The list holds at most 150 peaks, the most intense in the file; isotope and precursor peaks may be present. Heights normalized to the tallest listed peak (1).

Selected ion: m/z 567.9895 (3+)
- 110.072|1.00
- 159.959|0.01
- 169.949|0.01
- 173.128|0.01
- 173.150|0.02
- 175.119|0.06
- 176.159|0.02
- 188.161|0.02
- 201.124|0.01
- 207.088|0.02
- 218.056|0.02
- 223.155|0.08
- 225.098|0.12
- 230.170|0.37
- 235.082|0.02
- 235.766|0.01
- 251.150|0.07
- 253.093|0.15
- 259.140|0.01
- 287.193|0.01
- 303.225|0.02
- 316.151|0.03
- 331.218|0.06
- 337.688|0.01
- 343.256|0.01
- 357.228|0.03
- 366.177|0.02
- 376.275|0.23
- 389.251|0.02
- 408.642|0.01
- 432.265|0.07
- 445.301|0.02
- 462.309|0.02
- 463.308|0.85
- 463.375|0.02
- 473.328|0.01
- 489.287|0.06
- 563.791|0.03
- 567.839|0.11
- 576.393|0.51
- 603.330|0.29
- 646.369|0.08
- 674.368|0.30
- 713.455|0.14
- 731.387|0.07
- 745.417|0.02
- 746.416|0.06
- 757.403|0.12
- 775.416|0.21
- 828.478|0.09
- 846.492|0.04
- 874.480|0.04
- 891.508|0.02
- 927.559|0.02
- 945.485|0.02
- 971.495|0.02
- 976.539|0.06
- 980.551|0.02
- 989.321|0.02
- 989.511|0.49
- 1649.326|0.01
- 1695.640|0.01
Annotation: y1 +K(+229.16) (376.275); y2 +S (463.308); y3 +L (576.393); y4 +H (713.455); y4++ (357.228); y5 +D (828.478); b1 +(+229.16)-T (331.218); b2 +T (432.265); b3 +G (489.287); b4 +N (603.330); b5 +A (674.368); b6 +T (775.416); b7 +V (874.480); b8 +D (989.511); b9++ +H (563.791); y2-H2O (445.301); y2-H2O++ (223.155); b6-H2O (757.403); b8-H2O (971.495); a1 (303.225); a5 (646.369); a7 (846.492); internal TV-CO (173.128); internal TV (201.124); internal DH-CO (225.098); internal HL (251.150); internal DH (253.093); internal TVD (316.151); internal DHL (366.177); immonium H (110.072); intact tag (230.170)
Best match: (+229.16)-TTGNATVDHLSK(+229.16)
P(correct): 99%
Could also be: none in contention
Modifications: a TMT 6/10/11-plex tag on the N-terminus and a TMT 6/10/11-plex tag on K12
Calculated monoisotopic mass: 1700.9463 Da
Mass error: +0.2 ppm
Intensity explained: 88%
Bond coverage: 11 of 11
Source protein: E3 ubiquitin-protein ligase RING1 (RING1, Q06587)
Position in protein: 286-297
Precursor neutral mass: 1700.947 Da

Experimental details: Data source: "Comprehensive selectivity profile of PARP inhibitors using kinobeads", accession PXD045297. Taxonomy: Homo sapiens. The protein sample was treated with trypsin for digestion.